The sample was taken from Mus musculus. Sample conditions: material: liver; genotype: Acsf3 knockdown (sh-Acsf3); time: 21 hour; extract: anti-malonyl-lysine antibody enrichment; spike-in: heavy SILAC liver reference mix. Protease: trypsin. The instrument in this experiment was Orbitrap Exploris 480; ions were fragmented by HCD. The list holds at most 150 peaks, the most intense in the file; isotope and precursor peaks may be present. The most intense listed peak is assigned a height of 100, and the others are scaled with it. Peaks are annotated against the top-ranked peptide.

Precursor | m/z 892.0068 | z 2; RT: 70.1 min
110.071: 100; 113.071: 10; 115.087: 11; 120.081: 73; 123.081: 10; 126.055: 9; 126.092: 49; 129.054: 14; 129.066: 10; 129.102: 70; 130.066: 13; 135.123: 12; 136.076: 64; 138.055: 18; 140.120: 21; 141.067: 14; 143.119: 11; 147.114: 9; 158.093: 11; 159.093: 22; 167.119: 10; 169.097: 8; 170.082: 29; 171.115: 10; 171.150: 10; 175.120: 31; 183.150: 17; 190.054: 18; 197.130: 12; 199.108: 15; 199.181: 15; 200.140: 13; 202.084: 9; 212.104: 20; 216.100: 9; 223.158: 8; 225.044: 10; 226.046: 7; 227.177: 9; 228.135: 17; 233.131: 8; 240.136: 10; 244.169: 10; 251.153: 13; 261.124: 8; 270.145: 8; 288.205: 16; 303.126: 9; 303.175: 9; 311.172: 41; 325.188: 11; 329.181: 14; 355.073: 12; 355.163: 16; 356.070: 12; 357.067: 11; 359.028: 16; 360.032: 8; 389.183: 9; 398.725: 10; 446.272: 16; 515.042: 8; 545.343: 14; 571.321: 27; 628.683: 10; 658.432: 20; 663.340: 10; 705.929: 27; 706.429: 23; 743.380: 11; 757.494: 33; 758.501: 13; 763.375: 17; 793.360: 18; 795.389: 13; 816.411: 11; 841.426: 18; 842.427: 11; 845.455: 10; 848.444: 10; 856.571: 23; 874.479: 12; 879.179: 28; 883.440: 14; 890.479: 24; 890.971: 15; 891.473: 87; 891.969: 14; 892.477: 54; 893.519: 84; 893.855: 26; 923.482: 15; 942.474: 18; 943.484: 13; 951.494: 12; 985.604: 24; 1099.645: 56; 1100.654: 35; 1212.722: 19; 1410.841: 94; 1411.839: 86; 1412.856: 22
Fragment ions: 141.067 b2-H2O; 158.093 y1-NH3; 175.120 y1; 288.205 y2; 311.172 int TLN-H2O; 329.181 int TLN; 355.163 b3-H2O; 446.272 y4; 545.343 y5; 658.432 y6; 705.929 y13 2+; 706.429 y13 2+ iso1; 757.494 y7; 758.501 y7 iso1; 856.571 y8; 985.604 y9; 1099.645 y10; 1100.654 y10 iso1; 1212.722 y11; 1410.841 y13; 1411.839 y13 iso1
Candidates, best first:
- ASK[Malonyl]PTLNEVVIVSAIR (90%)
Chemical formula: C78H135N21O26; Theoretical neutral mass: 1781.9887 Da; Precursor mass error: +5.8 ppm; Explained intensity: 29%; Bond coverage: 11 of 15; Protein: Acetyl-CoA acetyltransferase, mitochondrial (Acat1, Q8QZT1); Species: Mus musculus; Observed mass: 1781.999 Da; Cleavage: one end was not made by the enzyme; Order not fixed by the main ion series: A1-K3, P4-T5, S13-A14